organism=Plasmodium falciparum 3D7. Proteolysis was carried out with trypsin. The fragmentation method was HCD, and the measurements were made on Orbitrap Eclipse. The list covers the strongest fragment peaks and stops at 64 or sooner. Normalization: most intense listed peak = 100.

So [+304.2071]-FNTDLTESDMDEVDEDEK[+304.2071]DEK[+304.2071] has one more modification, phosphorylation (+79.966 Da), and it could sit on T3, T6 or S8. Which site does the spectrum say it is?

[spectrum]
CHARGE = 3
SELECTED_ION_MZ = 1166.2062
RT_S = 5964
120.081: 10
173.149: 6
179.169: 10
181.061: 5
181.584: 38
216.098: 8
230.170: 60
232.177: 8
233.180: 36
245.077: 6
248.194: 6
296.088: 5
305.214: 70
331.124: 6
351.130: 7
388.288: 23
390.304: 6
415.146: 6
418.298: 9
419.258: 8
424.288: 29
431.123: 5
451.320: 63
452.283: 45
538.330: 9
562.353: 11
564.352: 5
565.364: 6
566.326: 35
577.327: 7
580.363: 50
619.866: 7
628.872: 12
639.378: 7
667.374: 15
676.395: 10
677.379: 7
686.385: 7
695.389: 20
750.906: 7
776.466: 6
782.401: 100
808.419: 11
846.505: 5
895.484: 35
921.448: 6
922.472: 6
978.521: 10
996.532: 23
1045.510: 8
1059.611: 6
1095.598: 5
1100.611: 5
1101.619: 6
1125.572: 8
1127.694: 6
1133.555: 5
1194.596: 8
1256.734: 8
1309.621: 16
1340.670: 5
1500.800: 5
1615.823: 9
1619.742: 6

Take b6 at 996.532 and b7 at 1125.572: this evidence fits S8 and not T6. What is seen for b4 at 782.401, b5 at 895.484 and b6 at 996.532 fits S8 and does not fit T3. The peptide is [+304.2071]-FNTDLTES[+79.9663]DMDEVDEDEK[+304.2071]DEK[+304.2071]; the site is S8.

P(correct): 99%
Explained peaks: 451.320 (y1); 580.363 (y2); 695.389 (y3); 1127.694 (y4); 564.352 (y4++); 1256.734 (y5); 628.872 (y5++); 686.385 (y6++); 1500.800 (y7); 750.906 (y7++); 1615.823 (y8); 808.419 (y8++); 922.472 (y10++); 1045.510 (y12++); 452.283 (b1); 566.326 (b2); 667.374 (b3); 782.401 (b4); 895.484 (b5); 996.532 (b6); 1125.572 (b7); 562.353 (y2-H2O); 677.379 (y3-H2O); 619.866 (y5-H2O++); 978.521 (b6-H2O); 1194.596 (b8-H3PO4); 1309.621 (b9-H3PO4); 424.288 (a1); 538.330 (a2); 639.378 (a3); 1133.555 (precursor-H3PO4+++); 216.098 (int. NT); 245.077 (int. DE); 331.124 (int. NTD); 120.081 (imm(F)); 305.214 (cleaved tag)